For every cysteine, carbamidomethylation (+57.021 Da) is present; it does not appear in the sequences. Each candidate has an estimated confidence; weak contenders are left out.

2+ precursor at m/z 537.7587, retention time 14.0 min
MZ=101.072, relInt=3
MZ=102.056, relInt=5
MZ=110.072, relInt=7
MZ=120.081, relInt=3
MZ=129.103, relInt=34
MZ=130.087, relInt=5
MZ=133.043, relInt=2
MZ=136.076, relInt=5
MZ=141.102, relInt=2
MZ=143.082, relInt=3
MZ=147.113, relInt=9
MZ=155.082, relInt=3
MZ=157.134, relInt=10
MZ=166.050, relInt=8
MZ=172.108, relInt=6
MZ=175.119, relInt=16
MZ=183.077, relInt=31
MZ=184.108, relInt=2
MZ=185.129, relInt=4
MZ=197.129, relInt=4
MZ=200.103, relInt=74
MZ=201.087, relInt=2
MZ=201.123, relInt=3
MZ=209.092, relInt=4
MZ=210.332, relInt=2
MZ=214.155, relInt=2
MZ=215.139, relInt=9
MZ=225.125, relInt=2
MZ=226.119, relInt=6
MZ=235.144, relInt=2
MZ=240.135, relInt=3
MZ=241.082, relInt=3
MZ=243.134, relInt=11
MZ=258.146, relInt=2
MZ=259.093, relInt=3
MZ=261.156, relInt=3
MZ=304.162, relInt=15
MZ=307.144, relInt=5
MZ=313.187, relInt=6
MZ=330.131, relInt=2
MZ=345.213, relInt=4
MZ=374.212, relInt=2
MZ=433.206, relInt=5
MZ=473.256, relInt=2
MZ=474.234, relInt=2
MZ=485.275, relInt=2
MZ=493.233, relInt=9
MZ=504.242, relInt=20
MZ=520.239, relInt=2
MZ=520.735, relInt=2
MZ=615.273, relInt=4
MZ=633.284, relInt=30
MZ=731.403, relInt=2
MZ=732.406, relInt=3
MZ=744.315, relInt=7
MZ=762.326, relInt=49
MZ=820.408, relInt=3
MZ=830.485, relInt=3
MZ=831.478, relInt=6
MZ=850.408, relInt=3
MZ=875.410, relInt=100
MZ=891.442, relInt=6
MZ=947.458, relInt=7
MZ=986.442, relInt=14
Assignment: AQLEEAEER
How sure: 99%
PTMs: none; Calculated monoisotopic mass: 1073.4989 Da; Mass error: +3.7 ppm; Protein match: Tropomyosin-like (LOC116303629, A0A6P8IPS3); Cleavage: one end was not made by the enzyme
Ions assigned:
MZ=101.072, relInt=3, assignment=Q immonium
MZ=102.056, relInt=5, assignment=E immonium
MZ=110.072, relInt=7, assignment=n/a
MZ=120.081, relInt=3, assignment=n/a
MZ=129.103, relInt=34, assignment=n/a
MZ=130.087, relInt=5, assignment=n/a
MZ=133.043, relInt=2, assignment=n/a
MZ=136.076, relInt=5, assignment=n/a
MZ=141.102, relInt=2, assignment=n/a
MZ=143.082, relInt=3, assignment=n/a
MZ=147.113, relInt=9, assignment=n/a
MZ=155.082, relInt=3, assignment=n/a
MZ=157.134, relInt=10, assignment=n/a
MZ=166.050, relInt=8, assignment=n/a
MZ=172.108, relInt=6, assignment=a2
MZ=175.119, relInt=16, assignment=y1
MZ=183.077, relInt=31, assignment=b2-NH3
MZ=184.108, relInt=2, assignment=n/a
MZ=185.129, relInt=4, assignment=n/a
MZ=197.129, relInt=4, assignment=n/a
MZ=200.103, relInt=74, assignment=b2
MZ=201.087, relInt=2, assignment=EA internal
MZ=201.123, relInt=3, assignment=n/a
MZ=209.092, relInt=4, assignment=n/a
MZ=210.332, relInt=2, assignment=n/a
MZ=214.155, relInt=2, assignment=n/a
MZ=215.139, relInt=9, assignment=LE-CO internal
MZ=225.125, relInt=2, assignment=LE-H2O internal
MZ=226.119, relInt=6, assignment=n/a
MZ=235.144, relInt=2, assignment=n/a
MZ=240.135, relInt=3, assignment=n/a
MZ=241.082, relInt=3, assignment=EE-H2O internal
MZ=243.134, relInt=11, assignment=LE internal
MZ=258.146, relInt=2, assignment=n/a
MZ=259.093, relInt=3, assignment=EE internal
MZ=261.156, relInt=3, assignment=n/a
MZ=304.162, relInt=15, assignment=y2
MZ=307.144, relInt=5, assignment=n/a
MZ=313.187, relInt=6, assignment=b3
MZ=330.131, relInt=2, assignment=EEA internal
MZ=345.213, relInt=4, assignment=n/a
MZ=374.212, relInt=2, assignment=n/a
MZ=433.206, relInt=5, assignment=y3
MZ=473.256, relInt=2, assignment=n/a
MZ=474.234, relInt=2, assignment=n/a
MZ=485.275, relInt=2, assignment=n/a
MZ=493.233, relInt=9, assignment=y8-H2O++
MZ=504.242, relInt=20, assignment=y4
MZ=520.239, relInt=2, assignment=n/a
MZ=520.735, relInt=2, assignment=n/a
MZ=615.273, relInt=4, assignment=y5-H2O
MZ=633.284, relInt=30, assignment=y5
MZ=731.403, relInt=2, assignment=n/a
MZ=732.406, relInt=3, assignment=n/a
MZ=744.315, relInt=7, assignment=y6-H2O
MZ=762.326, relInt=49, assignment=y6
MZ=820.408, relInt=3, assignment=n/a
MZ=830.485, relInt=3, assignment=n/a
MZ=831.478, relInt=6, assignment=n/a
MZ=850.408, relInt=3, assignment=n/a
MZ=875.410, relInt=100, assignment=y7
MZ=891.442, relInt=6, assignment=n/a
MZ=947.458, relInt=7, assignment=n/a
MZ=986.442, relInt=14, assignment=y8-NH3

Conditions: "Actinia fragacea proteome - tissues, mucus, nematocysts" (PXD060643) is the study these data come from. Sample from Actinia fragacea. Recorded for this sample: extract: SDT buffer protein extract, trypsin digest. Digested with trypsin. MS2 spectra: HCD, acquired on Q Exactive HF.